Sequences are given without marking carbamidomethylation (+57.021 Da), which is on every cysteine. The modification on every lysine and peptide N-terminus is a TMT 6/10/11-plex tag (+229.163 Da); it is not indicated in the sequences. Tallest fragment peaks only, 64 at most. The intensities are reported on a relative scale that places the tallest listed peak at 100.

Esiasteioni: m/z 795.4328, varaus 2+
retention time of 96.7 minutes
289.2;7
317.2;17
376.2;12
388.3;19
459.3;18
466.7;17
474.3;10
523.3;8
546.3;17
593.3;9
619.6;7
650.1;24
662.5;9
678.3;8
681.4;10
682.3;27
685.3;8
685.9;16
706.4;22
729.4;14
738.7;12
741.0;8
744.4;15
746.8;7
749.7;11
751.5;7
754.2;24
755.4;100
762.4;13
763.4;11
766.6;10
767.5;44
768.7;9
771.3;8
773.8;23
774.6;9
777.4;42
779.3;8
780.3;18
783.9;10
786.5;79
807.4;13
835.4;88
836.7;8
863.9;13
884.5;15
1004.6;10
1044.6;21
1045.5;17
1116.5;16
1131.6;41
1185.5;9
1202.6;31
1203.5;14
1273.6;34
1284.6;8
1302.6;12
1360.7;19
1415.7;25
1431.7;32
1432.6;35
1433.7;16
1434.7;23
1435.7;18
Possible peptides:
1. SAASCEPLASVLR (99%)
Modifications: only the fixed ones
Formula: C64[13C]4H117N18[15N]O22S
Precursor mass error: +4.1 ppm
Share of listed intensity explained: 47%
Protein: Ribonuclease inhibitor (RNH1, P13489)
Protein's organism: Homo sapiens
Neutral mass: 1588.851 Da
Cleavage: one end was not made by the enzyme
Annotated peaks: 474.3 (y(4)), 755.4 (y(7) +PLA), 884.5 (y(8) +E), 1044.6 (y(9) +C), 1131.6 (y(10) +S), 1202.6 (y(11) +A), 1273.6 (y(12) +A), 317.2 (b(1) +S), 388.3 (b(2) +A), 459.3 (b(3) +A), 546.3 (b(4) +S), 706.4 (b(5) +C), 835.4 (b(6) +E), 1116.5 (b(9) +PLA), 1302.6 (b(11) +SV), 1415.7 (b(12) +L), 1284.6 (b(11)-H2O), 289.2 (a(1)), 678.3 (a(5)), 807.4 (a(6)), 786.5 (parent-H2O²⁺)

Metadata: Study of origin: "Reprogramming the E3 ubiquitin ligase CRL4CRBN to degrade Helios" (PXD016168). organism=Homo sapiens. Experimental condition: run type: fraction series; strain: Jurkat; material: cells; health: T-cell acute lymphoblastic leukemia cell line; time: 4 hours; tmt channels: vehicle (DMSO) x3, ALV1 1 µM, ALV2 1 µM; fraction: 1. Enzyme: trypsin. Acquisition details: instrument Orbitrap Fusion Lumos, fragmentation CID. Expect fragment mass errors of up to 0.5 m/z.